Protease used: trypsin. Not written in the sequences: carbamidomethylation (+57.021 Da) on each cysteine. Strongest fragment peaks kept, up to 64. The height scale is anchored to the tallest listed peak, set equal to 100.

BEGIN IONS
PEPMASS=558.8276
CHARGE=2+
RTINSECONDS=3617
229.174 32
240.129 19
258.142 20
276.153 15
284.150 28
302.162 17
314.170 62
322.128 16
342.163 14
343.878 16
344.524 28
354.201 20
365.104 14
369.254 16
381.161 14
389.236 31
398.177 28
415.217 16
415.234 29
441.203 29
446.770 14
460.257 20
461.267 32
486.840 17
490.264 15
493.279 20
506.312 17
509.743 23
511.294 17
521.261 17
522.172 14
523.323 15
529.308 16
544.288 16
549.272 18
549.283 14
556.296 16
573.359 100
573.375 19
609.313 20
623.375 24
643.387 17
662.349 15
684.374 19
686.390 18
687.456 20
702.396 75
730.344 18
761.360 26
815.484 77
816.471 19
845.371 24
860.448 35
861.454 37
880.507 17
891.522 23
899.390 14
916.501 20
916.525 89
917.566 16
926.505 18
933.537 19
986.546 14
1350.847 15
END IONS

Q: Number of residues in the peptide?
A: 10 amino acid residues.

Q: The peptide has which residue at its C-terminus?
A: That is lysine (K).

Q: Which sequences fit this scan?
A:
1. SLTLEALLEK: 99%

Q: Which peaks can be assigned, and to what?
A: y2-H2O = 258.142, y2 = 276.153, int(LEA) = 314.170, y3 = 389.236, int(TLEA) = 415.217, y9-H2O^2 = 506.312, b5 = 544.288, y5 = 573.359, y6 = 702.396, y7 = 815.484, y8 = 916.525

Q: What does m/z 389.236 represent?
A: The ion observed at m/z 389.236 is y3. It represents the last 3 residues (LEK), charge 1+.

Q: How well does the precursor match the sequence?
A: Calc. m/z 558.8292, error -2.8 ppm.

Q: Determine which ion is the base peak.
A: Ion: y5. m/z: 573.359. Corresponds to the last 5 residues (ALLEK), charge 1+.